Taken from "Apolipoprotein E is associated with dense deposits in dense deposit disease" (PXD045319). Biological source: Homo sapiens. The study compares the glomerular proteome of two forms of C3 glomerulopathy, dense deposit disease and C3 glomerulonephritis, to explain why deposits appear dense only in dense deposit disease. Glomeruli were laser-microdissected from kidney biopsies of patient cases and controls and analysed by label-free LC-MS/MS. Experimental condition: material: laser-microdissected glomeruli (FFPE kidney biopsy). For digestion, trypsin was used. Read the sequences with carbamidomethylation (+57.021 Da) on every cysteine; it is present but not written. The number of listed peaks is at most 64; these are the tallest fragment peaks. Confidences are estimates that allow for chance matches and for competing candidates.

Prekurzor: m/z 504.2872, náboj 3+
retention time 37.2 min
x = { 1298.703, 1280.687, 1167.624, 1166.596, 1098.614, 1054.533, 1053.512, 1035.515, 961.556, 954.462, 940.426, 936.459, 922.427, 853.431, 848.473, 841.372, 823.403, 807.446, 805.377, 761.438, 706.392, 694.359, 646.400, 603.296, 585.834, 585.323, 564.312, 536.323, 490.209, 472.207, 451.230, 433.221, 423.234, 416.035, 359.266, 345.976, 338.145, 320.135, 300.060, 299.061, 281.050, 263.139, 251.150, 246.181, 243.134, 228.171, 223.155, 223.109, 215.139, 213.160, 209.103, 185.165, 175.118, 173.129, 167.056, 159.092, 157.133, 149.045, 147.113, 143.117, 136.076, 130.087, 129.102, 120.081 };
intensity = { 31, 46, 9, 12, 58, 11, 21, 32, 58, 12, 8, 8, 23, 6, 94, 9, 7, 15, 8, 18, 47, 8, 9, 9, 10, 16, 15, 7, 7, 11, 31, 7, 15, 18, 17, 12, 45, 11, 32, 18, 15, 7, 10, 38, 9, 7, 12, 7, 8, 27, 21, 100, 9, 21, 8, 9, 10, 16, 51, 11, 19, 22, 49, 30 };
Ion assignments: y(1)+ (147.113) | y(2)+ (246.181) | y(3)+ (359.266) | y(7)+ (761.438) | y(8)+ (848.473) | y(9)+ (961.556) | y(10)+ (1098.614) | y(11)++ (585.323) | y(12)+ (1298.703) | y(13)++ (706.392) | b(2)+ (213.160) | b(8)++ (433.221) | b(10)+ (1053.512) | y(1)-H2O+ (129.102) | y(1)-NH3+ (130.087) | y(2)-H2O+ (228.171) | y(12)-H2O+ (1280.687) | b(10)-H2O+ (1035.515) | a(2)+ (185.165) | int(AH) (209.103) | int(LQ[+0.9840]-CO) (215.139) | int(HI-CO) (223.155) | int(LQ[+0.9840]) (243.134) | int(HI) (251.150) | int(Q[+0.9840]AH) (338.145) | int(LQ[+0.9840]AH) (451.230)
Best hit: VLQ[+0.9840]AHISDTSVIVK, 98%
Mods: deamidation on Q3 | Chemical formula: C67H115N17O22 | Theoretical neutral mass: 1509.8403 Da | Mass error: -0.3 ppm | Cleavages seen: 12 of 13 | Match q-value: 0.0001 | Source protein: Keratin, type II cuticular Hb5 (KRT85, P78386) | Observed mass: 1509.840 Da | Stretches of unproven order: T9-S10